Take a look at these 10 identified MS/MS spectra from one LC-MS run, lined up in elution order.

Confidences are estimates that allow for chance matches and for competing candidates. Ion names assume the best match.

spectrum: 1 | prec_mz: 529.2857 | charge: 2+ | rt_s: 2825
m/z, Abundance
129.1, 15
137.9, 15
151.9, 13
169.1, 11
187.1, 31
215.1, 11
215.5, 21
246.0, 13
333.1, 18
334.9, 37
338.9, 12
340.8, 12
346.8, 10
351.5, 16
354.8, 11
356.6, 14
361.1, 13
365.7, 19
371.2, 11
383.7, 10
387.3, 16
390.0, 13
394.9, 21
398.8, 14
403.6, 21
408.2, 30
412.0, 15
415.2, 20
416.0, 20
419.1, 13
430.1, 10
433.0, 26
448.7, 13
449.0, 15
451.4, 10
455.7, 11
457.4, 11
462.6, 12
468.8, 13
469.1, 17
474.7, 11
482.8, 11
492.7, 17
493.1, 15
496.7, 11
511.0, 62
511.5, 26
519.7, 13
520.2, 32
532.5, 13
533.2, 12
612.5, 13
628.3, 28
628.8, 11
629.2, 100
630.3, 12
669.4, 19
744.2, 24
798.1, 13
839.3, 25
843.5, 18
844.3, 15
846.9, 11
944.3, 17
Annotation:
333.1  y3
629.2  y6
744.2  y7
843.5  y8
944.3  y9
215.1  b2
187.1  a2
520.2  parent-H2O(2+)
630.3  y6 13C
Best candidate: ITVDPQAASR [99%]
Bond coverage: 5 of 9
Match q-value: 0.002

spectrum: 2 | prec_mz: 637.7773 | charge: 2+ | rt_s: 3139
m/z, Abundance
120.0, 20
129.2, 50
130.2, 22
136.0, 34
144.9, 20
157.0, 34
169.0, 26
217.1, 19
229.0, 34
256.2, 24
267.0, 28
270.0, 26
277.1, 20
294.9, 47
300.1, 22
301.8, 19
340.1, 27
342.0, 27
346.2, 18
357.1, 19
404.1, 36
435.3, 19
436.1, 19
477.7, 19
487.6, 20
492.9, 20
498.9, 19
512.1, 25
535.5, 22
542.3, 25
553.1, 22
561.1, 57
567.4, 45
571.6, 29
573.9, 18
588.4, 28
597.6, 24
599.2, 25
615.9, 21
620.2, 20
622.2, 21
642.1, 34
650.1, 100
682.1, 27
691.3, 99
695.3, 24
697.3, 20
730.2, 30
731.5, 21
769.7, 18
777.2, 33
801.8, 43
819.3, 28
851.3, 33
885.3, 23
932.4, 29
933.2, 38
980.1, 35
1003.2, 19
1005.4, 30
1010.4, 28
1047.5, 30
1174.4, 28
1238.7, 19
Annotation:
553.1  y5
650.1  y6
851.3  y8
980.1  y9
294.9  b2
157.0  y1-H2O
492.9  b4-H2O
267.0  a2
277.1  b2-H2O or y5(2+)
Best candidate: FFESNPGM[Oxidation]SSR [90%]
Bond coverage: 4 of 10
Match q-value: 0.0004

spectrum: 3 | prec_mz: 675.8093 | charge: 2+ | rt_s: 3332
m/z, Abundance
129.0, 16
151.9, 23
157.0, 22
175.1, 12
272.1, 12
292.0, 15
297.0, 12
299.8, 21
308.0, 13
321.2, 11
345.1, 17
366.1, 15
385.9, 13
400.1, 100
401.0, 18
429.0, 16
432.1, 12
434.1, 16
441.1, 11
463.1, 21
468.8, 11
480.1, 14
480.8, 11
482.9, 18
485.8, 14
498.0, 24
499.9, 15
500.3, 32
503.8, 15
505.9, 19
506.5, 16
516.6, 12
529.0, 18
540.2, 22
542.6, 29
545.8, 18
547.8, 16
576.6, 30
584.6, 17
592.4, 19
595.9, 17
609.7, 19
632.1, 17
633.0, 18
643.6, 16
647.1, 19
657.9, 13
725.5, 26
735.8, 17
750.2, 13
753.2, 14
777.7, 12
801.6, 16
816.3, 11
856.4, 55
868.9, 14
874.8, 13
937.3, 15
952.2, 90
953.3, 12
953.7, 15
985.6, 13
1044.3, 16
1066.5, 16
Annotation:
175.1  y1
500.3  y4
647.1  y5
429.0  b4
633.0  b6
157.0  y1-H2O
Best candidate: ENGQGM[Oxidation]AFPVER [90%]
Bond coverage: 5 of 11
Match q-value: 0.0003

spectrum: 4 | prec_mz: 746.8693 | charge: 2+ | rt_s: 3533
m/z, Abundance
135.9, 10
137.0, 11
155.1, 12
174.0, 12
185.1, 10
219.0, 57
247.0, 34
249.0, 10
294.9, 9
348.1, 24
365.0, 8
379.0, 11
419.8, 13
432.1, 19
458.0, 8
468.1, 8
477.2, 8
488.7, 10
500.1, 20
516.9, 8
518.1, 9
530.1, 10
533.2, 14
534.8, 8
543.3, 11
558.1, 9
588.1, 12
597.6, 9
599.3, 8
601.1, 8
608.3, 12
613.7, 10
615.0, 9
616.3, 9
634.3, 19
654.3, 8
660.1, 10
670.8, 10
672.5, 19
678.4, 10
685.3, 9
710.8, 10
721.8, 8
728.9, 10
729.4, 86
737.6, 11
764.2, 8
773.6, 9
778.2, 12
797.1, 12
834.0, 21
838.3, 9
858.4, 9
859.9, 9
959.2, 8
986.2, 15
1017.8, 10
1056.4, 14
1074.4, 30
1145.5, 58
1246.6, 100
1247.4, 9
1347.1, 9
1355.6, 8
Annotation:
432.1  y4
533.2  y5
729.4  y7
365.0  y7(2+)
858.4  y8
1074.4  y10
1145.5  y11
1246.6  y12
247.0  b2
348.1  b3
764.2  b7
1056.4  y10-H2O
219.0  a2
737.6  parent-H2O(2+)
1247.4  y12 13C
Best candidate: M[Oxidation]VTADTEPVTVASR [99%]
Bond coverage: 7 of 13
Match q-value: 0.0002

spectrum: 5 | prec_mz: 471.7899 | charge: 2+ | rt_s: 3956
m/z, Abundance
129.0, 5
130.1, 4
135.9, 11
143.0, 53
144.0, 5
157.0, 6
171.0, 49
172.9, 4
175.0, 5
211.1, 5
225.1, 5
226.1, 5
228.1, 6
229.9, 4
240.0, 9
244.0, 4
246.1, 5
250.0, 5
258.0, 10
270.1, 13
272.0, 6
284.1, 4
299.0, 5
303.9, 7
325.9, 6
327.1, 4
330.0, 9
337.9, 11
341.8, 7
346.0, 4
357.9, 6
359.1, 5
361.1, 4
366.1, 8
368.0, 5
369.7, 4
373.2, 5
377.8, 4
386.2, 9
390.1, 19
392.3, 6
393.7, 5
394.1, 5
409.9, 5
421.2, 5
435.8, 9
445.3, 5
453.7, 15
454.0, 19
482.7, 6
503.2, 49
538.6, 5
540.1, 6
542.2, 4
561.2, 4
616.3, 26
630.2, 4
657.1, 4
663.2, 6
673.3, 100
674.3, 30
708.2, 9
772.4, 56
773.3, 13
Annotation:
175.0  y1
390.1  y3
503.2  y4
616.3  y5
673.3  y6
772.4  y7
171.0  b2
270.1  b3
327.1  b4
157.0  y1-H2O
373.2  y3-NH3
143.0  a2
674.3  y6 13C
773.3  y7 13C
Best candidate: AVVGIITNR [99%]
Bond coverage: 6 of 8
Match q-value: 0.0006

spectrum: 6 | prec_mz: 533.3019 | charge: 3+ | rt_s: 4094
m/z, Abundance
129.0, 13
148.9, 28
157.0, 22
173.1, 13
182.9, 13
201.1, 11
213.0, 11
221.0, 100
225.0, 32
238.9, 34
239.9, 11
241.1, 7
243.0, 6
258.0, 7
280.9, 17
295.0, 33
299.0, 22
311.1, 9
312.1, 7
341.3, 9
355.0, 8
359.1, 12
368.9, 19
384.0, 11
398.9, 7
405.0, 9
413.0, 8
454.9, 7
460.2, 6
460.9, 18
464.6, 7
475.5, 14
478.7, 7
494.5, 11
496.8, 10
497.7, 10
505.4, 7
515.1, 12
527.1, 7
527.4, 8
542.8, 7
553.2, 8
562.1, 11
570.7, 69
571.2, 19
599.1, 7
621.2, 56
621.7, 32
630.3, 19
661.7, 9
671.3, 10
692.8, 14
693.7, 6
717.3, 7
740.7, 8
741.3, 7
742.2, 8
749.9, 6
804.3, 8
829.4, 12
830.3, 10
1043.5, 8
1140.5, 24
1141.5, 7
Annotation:
460.2  y4
630.3  y6
829.4  y8
464.6  y9(2+)
1043.5  y10
1140.5  y11
570.7  y11(2+)
621.2  y12(2+)
671.3  y13(2+)
749.9  y15(2+)
157.0  b2
258.0  b3
201.1  y2-NH3
717.3  b15-H2O(2+)
129.0  a2 or y1-H2O
1141.5  y11 13C
Best candidate: VGTVTPDVAQAVKNAK [99%]
Bond coverage: 10 of 15
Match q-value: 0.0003

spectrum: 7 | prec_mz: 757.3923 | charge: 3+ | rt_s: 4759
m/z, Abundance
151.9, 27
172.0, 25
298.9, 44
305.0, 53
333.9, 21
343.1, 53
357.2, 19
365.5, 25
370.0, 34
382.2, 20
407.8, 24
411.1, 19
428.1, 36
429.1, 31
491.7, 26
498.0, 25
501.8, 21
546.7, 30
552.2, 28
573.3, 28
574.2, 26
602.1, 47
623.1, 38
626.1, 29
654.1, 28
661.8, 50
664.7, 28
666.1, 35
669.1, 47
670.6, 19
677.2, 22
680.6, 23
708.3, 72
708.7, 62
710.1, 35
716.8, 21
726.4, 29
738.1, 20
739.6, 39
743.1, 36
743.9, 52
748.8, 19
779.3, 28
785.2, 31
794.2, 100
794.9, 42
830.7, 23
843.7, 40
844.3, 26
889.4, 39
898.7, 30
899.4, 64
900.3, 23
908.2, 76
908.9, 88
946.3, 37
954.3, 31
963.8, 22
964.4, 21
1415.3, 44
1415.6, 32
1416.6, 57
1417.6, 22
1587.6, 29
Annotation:
305.0  y3
889.4  y9
602.1  y13(2+)
1415.6  y15
708.3  y15(2+)
743.9  y16(2+)
1587.6  y17
794.2  y17(2+)
843.7  y18(2+)
908.2  y19(2+)
964.4  y20(2+)
343.1  b3
172.0  b3(2+)
Best candidate: LDNLQVTAPDGSAVKAENAATGK [90%]
Bond coverage: 9 of 22
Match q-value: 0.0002

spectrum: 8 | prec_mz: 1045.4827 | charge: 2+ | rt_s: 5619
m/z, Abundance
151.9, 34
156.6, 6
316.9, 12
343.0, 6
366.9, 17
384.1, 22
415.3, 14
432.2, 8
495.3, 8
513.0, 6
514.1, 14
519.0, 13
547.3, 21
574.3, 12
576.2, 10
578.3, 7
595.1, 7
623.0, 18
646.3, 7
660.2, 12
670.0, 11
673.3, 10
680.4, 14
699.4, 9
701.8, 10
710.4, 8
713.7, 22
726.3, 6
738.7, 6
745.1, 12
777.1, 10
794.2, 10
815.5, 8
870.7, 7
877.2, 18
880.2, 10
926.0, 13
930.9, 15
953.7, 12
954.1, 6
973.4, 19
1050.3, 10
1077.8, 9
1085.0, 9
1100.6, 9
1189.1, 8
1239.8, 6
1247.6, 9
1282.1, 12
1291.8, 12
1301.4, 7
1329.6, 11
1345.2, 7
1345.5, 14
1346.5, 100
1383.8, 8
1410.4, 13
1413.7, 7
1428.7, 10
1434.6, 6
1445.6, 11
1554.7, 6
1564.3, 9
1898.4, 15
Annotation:
432.2  y3
519.0  y4
1345.5  y12
673.3  y12(2+)
384.1  b4
547.3  b5
745.1  b7
366.9  b4-NH3
1554.7  b15-NH3
Best candidate: [Gln->pyro-Glu]-QSQGYVVPEAFTHGSSEQR [90%]
Bond coverage: 5 of 18
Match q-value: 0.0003

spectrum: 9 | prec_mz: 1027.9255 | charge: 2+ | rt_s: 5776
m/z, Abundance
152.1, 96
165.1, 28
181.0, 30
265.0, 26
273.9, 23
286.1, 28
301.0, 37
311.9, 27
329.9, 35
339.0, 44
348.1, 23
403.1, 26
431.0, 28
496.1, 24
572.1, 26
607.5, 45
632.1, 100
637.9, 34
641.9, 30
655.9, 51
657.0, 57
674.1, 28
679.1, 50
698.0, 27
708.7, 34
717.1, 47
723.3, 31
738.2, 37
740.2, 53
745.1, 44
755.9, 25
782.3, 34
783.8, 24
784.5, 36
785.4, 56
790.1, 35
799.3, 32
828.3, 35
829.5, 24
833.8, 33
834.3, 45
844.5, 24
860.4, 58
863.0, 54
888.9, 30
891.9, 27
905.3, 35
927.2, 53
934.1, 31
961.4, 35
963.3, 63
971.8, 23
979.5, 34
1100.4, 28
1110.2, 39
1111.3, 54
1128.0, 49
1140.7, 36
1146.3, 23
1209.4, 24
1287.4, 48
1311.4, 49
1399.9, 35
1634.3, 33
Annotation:
632.1  y6
963.3  y9
1110.2  y10
1209.4  y11
655.9  y12(2+)
431.0  b4
674.1  b6
745.1  b7
657.0  b6-NH3
828.3  b8-H2O
403.1  a4
Best candidate: [Gln->pyro-Glu]-QGDM[Oxidation]DQATVFSEDPAAM[Oxidation]AR [90%]
Bond coverage: 7 of 18
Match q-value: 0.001

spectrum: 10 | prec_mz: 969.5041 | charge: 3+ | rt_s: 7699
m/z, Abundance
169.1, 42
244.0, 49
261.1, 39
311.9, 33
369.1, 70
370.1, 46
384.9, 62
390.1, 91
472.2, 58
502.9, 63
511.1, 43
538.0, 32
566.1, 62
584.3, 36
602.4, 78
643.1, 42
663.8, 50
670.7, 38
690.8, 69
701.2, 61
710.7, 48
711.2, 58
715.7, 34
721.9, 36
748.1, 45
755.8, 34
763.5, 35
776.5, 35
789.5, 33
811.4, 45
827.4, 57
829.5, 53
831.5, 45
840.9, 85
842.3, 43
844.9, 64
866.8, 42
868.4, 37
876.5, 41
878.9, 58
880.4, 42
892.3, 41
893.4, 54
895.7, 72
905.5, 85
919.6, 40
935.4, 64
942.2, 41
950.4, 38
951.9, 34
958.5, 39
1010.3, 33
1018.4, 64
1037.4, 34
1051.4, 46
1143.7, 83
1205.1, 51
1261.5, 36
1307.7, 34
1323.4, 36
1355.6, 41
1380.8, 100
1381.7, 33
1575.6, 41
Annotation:
261.1  y2
390.1  y3
602.4  y5
701.2  y6
829.5  y7
958.5  y8
1380.8  y12
1261.5  y22(2+)
942.2  b8
663.8  b12(2+)
1381.7  y12 13C
Best candidate: GQAENWQQGAKQEAPLVLEQVLVENK [90%]
Bond coverage: 10 of 25
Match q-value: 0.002

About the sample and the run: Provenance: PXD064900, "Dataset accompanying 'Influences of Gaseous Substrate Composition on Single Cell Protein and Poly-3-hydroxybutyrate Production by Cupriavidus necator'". The material is from Cupriavidus necator H16. Cell lysis and trypsin digestion by pressure cycling; nanoLC 240 min on Ultimate 3000 with Orbitrap Fusion Lumos, data-dependent OT-IT acquisition; label-free quantification in Proteome Discoverer. Sample conditions: strain: H16 (ATCC 17699); material: cell pellet; medium: defined minimal medium DSM 55 modified. Digestion enzyme: trypsin. The instrument was Orbitrap Fusion Lumos. Fragment tolerance: 0.5 m/z.